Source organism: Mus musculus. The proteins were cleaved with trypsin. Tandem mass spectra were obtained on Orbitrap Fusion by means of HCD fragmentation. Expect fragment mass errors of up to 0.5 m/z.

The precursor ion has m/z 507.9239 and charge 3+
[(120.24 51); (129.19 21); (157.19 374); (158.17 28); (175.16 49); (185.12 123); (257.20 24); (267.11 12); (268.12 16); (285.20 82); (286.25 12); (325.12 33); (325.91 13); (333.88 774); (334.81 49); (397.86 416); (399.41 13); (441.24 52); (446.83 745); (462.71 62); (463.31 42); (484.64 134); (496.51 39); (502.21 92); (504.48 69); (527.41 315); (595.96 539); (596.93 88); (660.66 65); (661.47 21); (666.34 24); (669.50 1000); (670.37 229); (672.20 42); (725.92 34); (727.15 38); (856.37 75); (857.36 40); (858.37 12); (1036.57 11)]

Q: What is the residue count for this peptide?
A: It contains 12 residues.

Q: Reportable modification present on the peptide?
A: None to report.

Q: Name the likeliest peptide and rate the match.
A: AIFHEEEPRHTR
Probability correct: 0.99
Also possible: none in contention

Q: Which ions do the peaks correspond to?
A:
120.24	immonium F
157.19	a2 or y1-H2O
175.16	y1
185.12	b2
285.20	y4^2+
333.88	y5^2+
397.86	y9^3+ or y6^2+
446.83	y10^3+
462.71	y7^2+
484.64	y11^3+
502.21	p-H2O^3+
527.41	y8^2+
595.96	y9^2+
666.34	y5
669.50	y10^2+
725.92	y11^2+
727.15	b6
856.37	b7
857.36	b7 iso1

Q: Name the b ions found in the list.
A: b2, b6 and b7.

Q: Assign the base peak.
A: Ion: y10^2+. m/z: 669.50. Corresponds to the last 10 residues (FHEEEPRHTR), charge 2+.